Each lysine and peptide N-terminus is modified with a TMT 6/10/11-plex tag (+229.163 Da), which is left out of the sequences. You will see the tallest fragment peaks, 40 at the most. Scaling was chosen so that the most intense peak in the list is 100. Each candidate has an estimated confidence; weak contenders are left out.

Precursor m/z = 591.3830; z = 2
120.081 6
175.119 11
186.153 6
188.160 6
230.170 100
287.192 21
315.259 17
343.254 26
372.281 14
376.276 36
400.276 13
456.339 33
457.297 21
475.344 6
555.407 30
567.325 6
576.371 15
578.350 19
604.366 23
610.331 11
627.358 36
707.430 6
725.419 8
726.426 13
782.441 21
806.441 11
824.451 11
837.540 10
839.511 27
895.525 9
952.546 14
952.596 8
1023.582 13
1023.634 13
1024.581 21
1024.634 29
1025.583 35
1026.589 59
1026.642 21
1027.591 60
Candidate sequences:
1. ILVPGAGLGR | 99%
Mods: only the fixed ones | Chemical formula: C51[13C]4H97N14[15N]O13 | Precursor mass error: +1.7 ppm | Explained intensity: 37% | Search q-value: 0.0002 | Neutral mass: 1180.751 Da
Fragment assignments:
y1	175.12
y7	627.36
y8	726.43
y9	839.51
b1	343.25
b2	456.34
b3	555.41
b7	837.54
y7-NH3	610.33
a1	315.26
cleaved tag	230.17

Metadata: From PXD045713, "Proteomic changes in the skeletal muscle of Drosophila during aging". Organism: Drosophila melanogaster. Sample details: run type: fraction series; strain: w1118; material: thorax (skeletal muscle), male; mixed conditions: age 1 week and 8 weeks; fraction: 15. Digestion was done with trypsin. Instrument: Orbitrap Fusion (fragmentation by HCD).